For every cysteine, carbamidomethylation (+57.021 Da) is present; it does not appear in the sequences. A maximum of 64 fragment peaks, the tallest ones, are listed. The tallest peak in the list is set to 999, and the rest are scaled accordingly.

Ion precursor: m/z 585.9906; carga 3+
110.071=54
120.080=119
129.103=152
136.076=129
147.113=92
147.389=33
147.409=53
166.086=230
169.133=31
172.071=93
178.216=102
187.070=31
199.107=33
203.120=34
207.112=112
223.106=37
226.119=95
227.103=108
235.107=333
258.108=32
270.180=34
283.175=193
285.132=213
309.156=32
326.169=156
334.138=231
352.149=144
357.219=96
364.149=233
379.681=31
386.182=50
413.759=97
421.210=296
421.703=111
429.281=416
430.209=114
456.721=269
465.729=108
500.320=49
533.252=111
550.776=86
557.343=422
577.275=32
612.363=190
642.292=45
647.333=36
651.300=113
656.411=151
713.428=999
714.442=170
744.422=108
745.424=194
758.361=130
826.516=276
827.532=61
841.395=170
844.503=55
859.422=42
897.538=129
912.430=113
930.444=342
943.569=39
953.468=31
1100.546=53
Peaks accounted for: 110.07 -> imm H; 120.08 -> imm F; 129.10 -> y1-H2O; 147.11 -> y1; 226.12 -> internal PQ; 270.18 -> internal IGV; 283.18 -> internal PGK; 285.13 -> b2; 357.22 -> y8²⁺; 379.68 -> b6²⁺; 386.18 -> b3; 413.76 -> y9²⁺; 421.21 -> b7-H2O²⁺; 421.70 -> b7-NH3²⁺; 429.28 -> y4; 430.21 -> b7²⁺; 456.72 -> b8-H2O²⁺; 465.73 -> b8²⁺; 500.32 -> y5; 533.25 -> b4; 550.78 -> b10²⁺; 557.34 -> y6; 612.36 -> y13²⁺; 656.41 -> y7; 713.43 -> y8; 714.44 -> y8 isotope; 758.36 -> b6; 826.52 -> y9; 827.53 -> y9 isotope; 841.40 -> b7-H2O; 859.42 -> b7; 897.54 -> y10; 912.43 -> b8-H2O; 930.44 -> b8; 1100.55 -> b10
Match: FHTFPQTAIGVGAPGKK (99%)
Formula: C82H126N22O21 | Calculated monoisotopic mass: 1754.9468 Da | Mass error: +1.8 ppm | Bond coverage: 12 of 16 | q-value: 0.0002 | Stretches of unproven order: F1-H2, P5-Q6, P14-K16

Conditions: Sample conditions: run type: standard; material: synthetic tryptic peptide pool. Acquisition: HCD on Orbitrap Fusion ETD. The sample consists of synthetic peptides.